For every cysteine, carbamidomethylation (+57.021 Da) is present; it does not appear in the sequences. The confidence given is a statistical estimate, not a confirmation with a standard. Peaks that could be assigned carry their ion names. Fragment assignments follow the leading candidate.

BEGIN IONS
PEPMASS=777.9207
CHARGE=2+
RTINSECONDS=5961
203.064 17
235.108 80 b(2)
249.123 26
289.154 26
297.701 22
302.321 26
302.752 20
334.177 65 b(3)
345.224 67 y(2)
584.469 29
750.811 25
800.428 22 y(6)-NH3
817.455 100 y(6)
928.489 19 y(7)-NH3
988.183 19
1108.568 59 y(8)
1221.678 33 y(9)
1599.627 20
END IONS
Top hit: YAVLYQPLFDK(ac)R 90%
Mods: acetylation on K11
Monoisotopic mass: 1553.8242 Da
Error: +1.7 ppm
Explained intensity: 66%
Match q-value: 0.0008
Protein match: Nucleosome assembly protein 1-like 1 (NAP1L1, P55209)
Location: 106-117
Order taken from the database: Y1-A2, Y5-Q6, P7-D10, K11-R12

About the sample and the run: The sample is from Homo sapiens. Conditions of this sample: strain: HepG2; material: cells; health: hepatoblastoma; genotype: wild type; extract: lysine acetylation peptide enrichment (pan anti-Kac). Enzyme: trypsin. Tandem mass spectra were obtained on Q Exactive HF by means of HCD fragmentation.